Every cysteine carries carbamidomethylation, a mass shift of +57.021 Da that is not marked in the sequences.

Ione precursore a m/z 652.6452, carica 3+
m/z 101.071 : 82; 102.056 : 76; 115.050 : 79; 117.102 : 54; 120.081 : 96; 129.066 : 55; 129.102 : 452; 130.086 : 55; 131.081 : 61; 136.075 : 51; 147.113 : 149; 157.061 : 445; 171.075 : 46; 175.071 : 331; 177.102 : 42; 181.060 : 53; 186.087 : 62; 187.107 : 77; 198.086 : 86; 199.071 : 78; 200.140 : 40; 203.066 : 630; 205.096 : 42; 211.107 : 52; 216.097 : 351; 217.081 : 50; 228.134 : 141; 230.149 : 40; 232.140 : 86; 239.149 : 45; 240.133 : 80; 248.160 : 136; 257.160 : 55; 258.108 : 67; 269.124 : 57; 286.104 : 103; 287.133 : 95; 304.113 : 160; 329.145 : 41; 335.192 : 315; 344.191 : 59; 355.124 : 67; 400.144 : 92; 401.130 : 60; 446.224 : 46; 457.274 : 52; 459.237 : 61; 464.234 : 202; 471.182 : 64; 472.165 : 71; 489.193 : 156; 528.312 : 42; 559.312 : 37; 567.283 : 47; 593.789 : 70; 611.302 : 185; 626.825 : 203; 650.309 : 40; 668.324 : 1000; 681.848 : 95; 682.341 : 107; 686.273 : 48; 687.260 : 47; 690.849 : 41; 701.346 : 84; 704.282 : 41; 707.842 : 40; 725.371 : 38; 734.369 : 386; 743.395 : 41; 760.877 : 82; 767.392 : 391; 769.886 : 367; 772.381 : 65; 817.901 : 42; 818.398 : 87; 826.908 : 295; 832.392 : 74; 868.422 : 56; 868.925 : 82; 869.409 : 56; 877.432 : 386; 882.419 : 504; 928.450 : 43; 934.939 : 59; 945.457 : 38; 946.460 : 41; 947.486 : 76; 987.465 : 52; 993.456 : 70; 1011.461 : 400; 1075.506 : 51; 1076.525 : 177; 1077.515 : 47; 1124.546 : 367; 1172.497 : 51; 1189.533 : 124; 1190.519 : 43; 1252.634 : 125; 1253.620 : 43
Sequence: SDTNASQKLEDVGFESTK
Confidence in the match: near certain
Close rivals: none
PTMs: none
Formula: C81H130N22O34
Calculated monoisotopic mass: 1954.9120 Da
Precursor error: +0.9 ppm
Share of listed intensity explained: 79%
Bonds covered: 17 of 17
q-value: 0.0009
Protein: CBS domain-containing protein (AXG93_4751s1240, A0A176VE52)
Organism: Marchantia polymorpha
Order not shown by the fragments: none
Explained peaks: 101.071 is immonium Q; 102.056 is immonium E; 120.081 is immonium F; 129.102 is y1-H2O; 130.086 is y1-NH3; 147.113 is y1; 175.071 is a2; 177.102 is GF-CO internal; 186.087 is NA internal; 198.086 is TN-H2O internal; 199.071 is DT-H2O internal; 203.066 is b2; 205.096 is GF internal; 216.097 is TN internal; 217.081 is DT internal; 230.149 is y2-H2O; 248.160 is y2; 257.160 is QK internal; 269.124 is TNA-H2O internal; 286.104 is b3-H2O; 287.133 is TNA internal; 304.113 is b3; 335.192 is y3; 344.191 is SQK internal; 400.144 is b4-H2O; 401.130 is b4-NH3; 446.224 is y4-H2O; 457.274 is SQKL internal; 464.234 is y4; 471.182 is b5-H2O; 472.165 is b5-NH3; 489.193 is b5; 611.302 is y5; 626.825 is y11++; 650.309 is y6-H2O; 668.324 is y6; 681.848 is y12-H2O++; 682.341 is y12-NH3++; 686.273 is b7-H2O; 687.260 is b7-NH3; 690.849 is y12++; 704.282 is b7; 734.369 is y13++; 760.877 is y14-H2O++; 767.392 is y7; 769.886 is y14++; 817.901 is y15-H2O++; 818.398 is y15-NH3++; 826.908 is y15++; 868.422 is y16-H2O++; 868.925 is y16-NH3++; 877.432 is y16++; 882.419 is y8; 934.939 is y17++; 945.457 is b9; 946.460 is b9 isotope; 993.456 is y9-H2O; 1011.461 is y9; 1124.546 is y10; 1172.497 is b11-NH3; 1189.533 is b11; 1252.634 is y11

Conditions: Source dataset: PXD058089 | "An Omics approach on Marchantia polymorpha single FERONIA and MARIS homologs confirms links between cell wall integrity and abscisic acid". The sample was sourced from Marchantia polymorpha. Conditions of this sample: run type: fraction series; material: thallus with rhizoids; pooled conditions: Tak-1, Tak-2, Mpfer-1, Mpmri-1; extract: strong cation exchange fractionation; fraction: SCX fraction 5. The proteins underwent trypsin digestion. Measured on Q Exactive Plus (HCD).